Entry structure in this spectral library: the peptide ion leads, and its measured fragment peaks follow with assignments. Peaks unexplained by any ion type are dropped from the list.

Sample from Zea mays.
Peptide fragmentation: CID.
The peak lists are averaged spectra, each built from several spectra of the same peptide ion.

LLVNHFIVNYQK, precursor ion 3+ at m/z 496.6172
#1 687.872 [42] <y11 2+>
#2 679.369 [13] <y11-NH3 2+>
#3 651.337 [26] <y5>
#4 631.332 [18] <y10 2+>
#5 622.813 [68] <y10-NH3 2+>
#6 582.288 [24] <y9 2+ isotope>
#7 581.794 [19] <y9 2+>
#8 577.342 [12] <b5>
#9 573.280 [27] <y9-NH3 2+>
#10 535.239 [17] <y4-NH3>
#11 524.774 [54] <y8 2+>
#12 490.256 [100] <internal IVNY>
#13 440.272 [16] <b4>
#14 406.165 [13] <internal NYQ>
#15 351.175 [36] <internal VNH>
#16 275.165 [13] <y2>
Est. probability: 99%

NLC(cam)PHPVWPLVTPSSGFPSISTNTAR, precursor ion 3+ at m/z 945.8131
#1 1421.679 [15] <y14>
#2 1414.704 [13] <b12>
#3 1324.646 [3] <y13>
#4 1313.665 [13] <b11>
#5 1214.599 [8] <b10>
#6 1150.571 [11] <y11>
#7 1094.548 [9] <y10 isotope>
#8 1093.557 [9] <y10>
#9 1009.503 [4] <y19 2+>
#10 1004.465 [12] <b8>
#11 939.797 [7] <parent-H2O 3+>
#12 936.954 [6] <b17-NH3 2+>
#13 916.472 [9] <y18 2+>
#14 872.428 [11] <b16 2+ isotope>
#15 871.927 [9] <b16 2+>
#16 863.418 [5] <b16-NH3 2+>
#17 862.917 [4] <b16-H2O 2+>
#18 849.430 [8] <y8>
#19 843.412 [6] <b15 2+>
#20 834.914 [9] <b15-NH3 2+>
#21 818.380 [11] <b7>
#22 811.390 [10] <y16 2+>
#23 761.870 [35] <y15 2+>
#24 711.343 [100] <y14 2+>
#25 707.859 [58] <b12 2+>
#26 702.836 [6] <y14-NH3 2+>
#27 698.850 [11] <b12-H2O 2+>
#28 657.337 [29] <b11 2+>
#29 649.315 [22] <y6>
#30 607.803 [22] <b10 2+>
#31 599.288 [3] <b10-NH3 2+>
#32 562.286 [6] <y5>
#33 551.261 [6] <b9 2+>
#34 547.274 [8] <y10 2+>
#35 473.742 [22] <y9 2+>
#36 388.158 [5] <b3>
Est. probability: 99%

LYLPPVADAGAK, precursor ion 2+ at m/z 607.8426
#1 1101.580 [1] <y11>
#2 938.518 [17] <y10>
#3 825.435 [100] <y9>
#4 807.426 [4] <y9-H2O>
#5 728.384 [38] <y8>
#6 631.333 [7] <y7>
#7 551.275 [2] <internal PPVADA>
#8 532.263 [6] <y6>
#9 487.281 [2] <b4>
#10 480.238 [6] <internal PPVAD>
#11 469.761 [2] <y10 2+>
#12 461.229 [3] <y5>
#13 413.220 [42] <y9 2+>
#14 390.233 [5] <b3>
#15 383.185 [2] <internal PVAD>
#16 364.695 [6] <y8 2+>
#17 346.203 [6] <y4>
#18 277.149 [22] <b2>
#19 249.154 [16] <a2>
Est. probability: 99%

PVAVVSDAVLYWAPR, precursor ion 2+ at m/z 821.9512
#1 1375.727 [9] <y12>
#2 1277.653 [45] <y11 isotope>
#3 1276.648 [43] <y11>
#4 1258.639 [2] <y11-H2O>
#5 1177.584 [78] <y10>
#6 1090.557 [32] <y9>
#7 975.526 [25] <y8>
#8 951.536 [11] <b10>
#9 904.495 [33] <y7>
#10 839.453 [11] <b9 isotope>
#11 838.461 [20] <b9>
#12 810.463 [2] <a9>
#13 805.423 [53] <y6>
#14 739.388 [24] <b8>
#15 711.391 [5] <a8>
#16 692.340 [46] <y5>
#17 668.352 [18] <b7>
#18 650.339 [5] <b7-H2O>
#19 553.328 [8] <b6>
#20 529.279 [24] <y4>
#21 466.295 [49] <b5>
#22 438.297 [8] <a5>
#23 367.228 [100] <b4>
#24 343.200 [13] <y3>
#25 339.231 [37] <a4>
#26 272.168 [8] <y2>
#27 268.160 [62] <b3>
Est. probability: 99%